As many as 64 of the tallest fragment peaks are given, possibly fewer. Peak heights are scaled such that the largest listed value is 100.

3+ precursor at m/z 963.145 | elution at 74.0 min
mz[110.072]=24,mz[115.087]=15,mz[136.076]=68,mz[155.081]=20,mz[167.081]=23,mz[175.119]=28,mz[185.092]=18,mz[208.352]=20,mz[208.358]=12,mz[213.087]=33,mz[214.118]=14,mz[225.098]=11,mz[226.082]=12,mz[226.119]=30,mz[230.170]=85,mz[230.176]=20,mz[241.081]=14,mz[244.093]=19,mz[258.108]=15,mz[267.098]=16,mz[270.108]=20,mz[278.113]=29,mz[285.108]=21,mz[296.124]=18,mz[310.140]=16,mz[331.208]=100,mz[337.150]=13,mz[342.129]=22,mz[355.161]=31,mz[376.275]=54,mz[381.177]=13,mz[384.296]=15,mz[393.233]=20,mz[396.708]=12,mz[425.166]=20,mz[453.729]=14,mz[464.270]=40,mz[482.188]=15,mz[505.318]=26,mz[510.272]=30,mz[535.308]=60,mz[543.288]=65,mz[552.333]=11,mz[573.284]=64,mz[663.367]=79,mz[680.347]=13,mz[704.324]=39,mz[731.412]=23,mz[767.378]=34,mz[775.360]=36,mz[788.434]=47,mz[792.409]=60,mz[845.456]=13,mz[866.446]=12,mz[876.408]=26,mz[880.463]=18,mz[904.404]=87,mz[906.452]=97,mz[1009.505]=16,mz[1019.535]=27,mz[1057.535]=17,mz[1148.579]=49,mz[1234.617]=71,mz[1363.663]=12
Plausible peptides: {"[TMT6plex]-YAAQENLEYNVEPQEISHPDVGR": "99%"}
Formula: C123[13C]4H192N33[15N]O43 | Matched intensity: 60% | Backbone bonds with an ion: 17 of 22 | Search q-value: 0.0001 | Taxon: Homo sapiens | Observed mass: 2886.413 Da | Order taken from the database: Y9-V11, P13-Q14, P19-D20, V21-G22
Assignments:
- 110.072: immonium H
- 136.076: immonium Y
- 175.119: y1
- 185.092: internal PD-CO
- 213.087: internal PD
- 214.118: internal NV
- 225.098: internal SH
- 226.082: internal EN-H2O
- 226.119: internal PQ
- 230.170: intact tag
- 244.093: internal EN
- 258.108: internal QE
- 278.113: internal YN
- 331.208: y3
- 337.150: internal EPQ-H2O
- 355.161: internal EPQ
- 393.233: b1
- 464.270: b2
- 535.308: b3
- 543.288: y5
- 663.367: b4
- 680.347: y6
- 767.378: y7
- 792.409: b5
- 880.463: y8
- 906.452: b6
- 1009.505: y9
- 1019.535: b7
- 1148.579: b8
- 1234.617: y11
- 1363.663: y12

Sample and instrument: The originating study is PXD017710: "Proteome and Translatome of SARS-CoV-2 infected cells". The sample was obtained from Homo sapiens. Conditions of this sample: run type: fraction series; material: cells; fraction: 1. Proteolysis: trypsin. The measurements used Q Exactive HF as the mass spectrometer and HCD for fragmentation.